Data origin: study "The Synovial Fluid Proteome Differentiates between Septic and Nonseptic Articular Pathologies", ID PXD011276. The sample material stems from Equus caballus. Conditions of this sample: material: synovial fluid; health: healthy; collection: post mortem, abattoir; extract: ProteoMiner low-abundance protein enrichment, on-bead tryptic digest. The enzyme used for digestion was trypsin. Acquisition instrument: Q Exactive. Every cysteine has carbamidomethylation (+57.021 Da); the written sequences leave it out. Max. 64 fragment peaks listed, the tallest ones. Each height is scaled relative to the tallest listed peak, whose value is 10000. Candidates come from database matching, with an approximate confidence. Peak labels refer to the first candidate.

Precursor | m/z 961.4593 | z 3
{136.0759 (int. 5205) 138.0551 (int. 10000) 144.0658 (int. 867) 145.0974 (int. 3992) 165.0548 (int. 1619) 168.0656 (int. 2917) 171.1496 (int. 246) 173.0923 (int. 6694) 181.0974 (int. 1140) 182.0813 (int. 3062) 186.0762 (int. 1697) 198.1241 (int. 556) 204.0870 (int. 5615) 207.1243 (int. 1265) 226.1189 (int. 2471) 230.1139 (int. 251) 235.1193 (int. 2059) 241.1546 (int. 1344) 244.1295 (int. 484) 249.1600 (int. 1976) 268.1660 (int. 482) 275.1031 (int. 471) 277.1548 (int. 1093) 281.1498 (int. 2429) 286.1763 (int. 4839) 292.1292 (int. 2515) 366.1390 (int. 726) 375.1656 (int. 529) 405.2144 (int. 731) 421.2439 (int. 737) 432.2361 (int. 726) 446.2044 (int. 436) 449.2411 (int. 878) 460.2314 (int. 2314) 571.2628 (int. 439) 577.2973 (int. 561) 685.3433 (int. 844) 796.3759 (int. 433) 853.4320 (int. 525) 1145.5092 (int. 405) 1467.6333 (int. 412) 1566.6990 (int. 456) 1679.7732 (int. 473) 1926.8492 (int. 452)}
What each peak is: {"y1 +Y": 182.08, "y2 +V": 281.15, "b2 +TA": 173.09, "b3 +I": 286.18, "b4 +Y": 449.24, "b5 +Q": 577.30, "b3-H2O": 268.17, "a2": 145.10, "a4": 421.24, "SGV-H2O internal": 226.12, "SGV internal": 244.13, "IYQ internal": 405.21, "PQPH internal": 460.23, "PQPHPQ internal": 685.34, "Y immonium": 136.08}
Peptide matches:
  TAIYQPQPHPQPAPYGHCVTDSGVVY (weak, 60%)